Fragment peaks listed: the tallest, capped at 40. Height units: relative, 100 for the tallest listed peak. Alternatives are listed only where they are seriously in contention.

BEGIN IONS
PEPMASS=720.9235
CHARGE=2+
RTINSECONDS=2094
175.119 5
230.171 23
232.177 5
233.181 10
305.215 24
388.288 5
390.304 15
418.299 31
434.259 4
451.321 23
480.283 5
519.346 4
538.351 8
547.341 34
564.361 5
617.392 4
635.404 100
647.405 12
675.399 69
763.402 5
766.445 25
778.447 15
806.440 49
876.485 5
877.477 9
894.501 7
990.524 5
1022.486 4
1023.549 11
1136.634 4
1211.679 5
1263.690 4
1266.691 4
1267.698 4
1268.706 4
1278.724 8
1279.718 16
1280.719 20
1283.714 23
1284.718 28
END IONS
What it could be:
- (tmtpro)-LEQMPSK(tmtpro) (confidence 99%)
Formula: C51[13C]14H111N11[15N]4O18S; Precursor mass error: +1.5 ppm; Intensity explained: 70%; Bond coverage: 6 of 6; Organism: Homo sapiens; Measured neutral mass: 1439.832 Da; Order not shown by the fragments: none
Peak identities: cleaved tag (305.22) | a(1) (390.30) | b(1) (418.30) | y(1) (451.32) | a(2) (519.35) | y(2) (538.35) | b(2) (547.34) | y(3)-18 (617.39) | y(3) (635.40) | a(3) (647.41) | b(3) (675.40) | y(4) (766.45) | a(4) (778.45) | b(4) (806.44) | y(5)-18 (876.49) | y(5)-17 (877.48) | y(5) (894.50) | b(6) (990.52) | y(6) (1023.55)

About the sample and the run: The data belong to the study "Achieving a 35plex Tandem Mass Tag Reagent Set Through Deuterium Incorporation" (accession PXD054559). Derived from Homo sapiens. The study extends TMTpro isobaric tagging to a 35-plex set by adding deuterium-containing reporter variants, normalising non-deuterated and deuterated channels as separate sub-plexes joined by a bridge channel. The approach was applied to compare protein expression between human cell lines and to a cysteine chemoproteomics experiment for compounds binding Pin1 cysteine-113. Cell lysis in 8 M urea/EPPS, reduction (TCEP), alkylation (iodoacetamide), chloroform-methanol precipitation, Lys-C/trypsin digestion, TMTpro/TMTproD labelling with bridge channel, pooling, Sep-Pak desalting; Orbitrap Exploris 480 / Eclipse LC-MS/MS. Sample conditions: material: cells. The digesting enzyme was trypsin. Tandem mass spectra were obtained by HCD.